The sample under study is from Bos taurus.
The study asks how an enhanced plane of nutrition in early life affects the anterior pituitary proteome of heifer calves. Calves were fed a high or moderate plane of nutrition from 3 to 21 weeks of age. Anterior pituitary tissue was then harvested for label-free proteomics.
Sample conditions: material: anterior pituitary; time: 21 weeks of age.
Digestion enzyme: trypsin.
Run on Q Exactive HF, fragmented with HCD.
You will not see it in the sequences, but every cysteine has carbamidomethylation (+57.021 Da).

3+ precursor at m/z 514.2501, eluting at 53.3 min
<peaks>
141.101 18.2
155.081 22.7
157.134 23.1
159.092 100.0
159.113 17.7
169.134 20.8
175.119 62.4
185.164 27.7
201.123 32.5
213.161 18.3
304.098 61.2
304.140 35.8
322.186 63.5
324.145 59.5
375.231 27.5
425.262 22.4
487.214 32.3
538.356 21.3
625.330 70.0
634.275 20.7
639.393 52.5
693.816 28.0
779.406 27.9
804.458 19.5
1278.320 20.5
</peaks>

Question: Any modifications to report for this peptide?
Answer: The answer is no.

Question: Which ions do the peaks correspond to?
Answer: y1 +R = 175.12, y3 +SL = 375.23, y5 +SY = 625.33, y7 +GP = 779.41, b2 +WH = 324.15, b3 +Y = 487.21, b4 +F = 634.28, GP internal = 155.08, SL internal = 201.12, Imm-W = 159.09

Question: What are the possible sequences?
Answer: WHYFQGPSYSLR [near certain, 99%]

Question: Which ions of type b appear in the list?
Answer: b2, b3 and b4.

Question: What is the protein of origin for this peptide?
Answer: Angiopoietin-4 (ANGPT4, Q24K15), residues 476 to 487.

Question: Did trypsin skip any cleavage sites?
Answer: None present.

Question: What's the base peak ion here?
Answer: The peak at m/z 159.092 is Imm-W: the immonium ion of tryptophan.